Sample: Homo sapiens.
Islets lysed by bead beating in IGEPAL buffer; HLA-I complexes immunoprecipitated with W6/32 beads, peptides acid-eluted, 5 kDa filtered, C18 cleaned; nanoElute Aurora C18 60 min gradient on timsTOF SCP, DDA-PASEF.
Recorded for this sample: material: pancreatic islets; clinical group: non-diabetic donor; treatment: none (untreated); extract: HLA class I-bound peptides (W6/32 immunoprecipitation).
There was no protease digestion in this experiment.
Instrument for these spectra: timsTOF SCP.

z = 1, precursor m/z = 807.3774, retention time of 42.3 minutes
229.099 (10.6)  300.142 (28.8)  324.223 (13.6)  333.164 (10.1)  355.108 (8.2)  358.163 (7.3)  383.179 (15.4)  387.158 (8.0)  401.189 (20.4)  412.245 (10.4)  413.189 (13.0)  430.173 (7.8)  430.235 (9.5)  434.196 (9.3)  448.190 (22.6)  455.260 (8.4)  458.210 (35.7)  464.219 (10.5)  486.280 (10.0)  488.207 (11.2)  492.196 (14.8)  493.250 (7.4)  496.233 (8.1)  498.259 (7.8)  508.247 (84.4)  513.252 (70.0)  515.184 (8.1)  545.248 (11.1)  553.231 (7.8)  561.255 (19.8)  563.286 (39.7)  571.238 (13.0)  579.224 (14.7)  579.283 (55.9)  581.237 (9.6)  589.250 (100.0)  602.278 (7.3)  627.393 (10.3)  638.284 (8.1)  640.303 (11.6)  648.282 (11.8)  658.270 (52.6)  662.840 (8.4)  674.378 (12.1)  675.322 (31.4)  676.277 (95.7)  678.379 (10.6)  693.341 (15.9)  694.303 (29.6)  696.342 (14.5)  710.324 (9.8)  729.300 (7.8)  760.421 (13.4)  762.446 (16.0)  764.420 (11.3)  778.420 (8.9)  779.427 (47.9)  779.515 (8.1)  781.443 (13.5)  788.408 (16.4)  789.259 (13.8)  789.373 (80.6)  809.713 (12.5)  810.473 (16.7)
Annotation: 229.099 b2, 300.142 b3, 383.179 b4-18, 401.189 b4, 458.210 b5, 508.247 y5, 561.255 a6, 571.238 b6-18, 579.283 y6, 589.250 b6, 648.282 a7, 658.270 b7-18, 676.277 b7, 710.324 y7, 789.373 precursor-18
Call: PMATGMSL (99%)
Formula: C33H58N8O11S2
Monoisotopic mass: 806.3666 Da
Mass error: +4.3 ppm
Bond coverage: 7 of 7
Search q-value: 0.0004
Organism: Homo sapiens
Measured neutral mass: 806.370 Da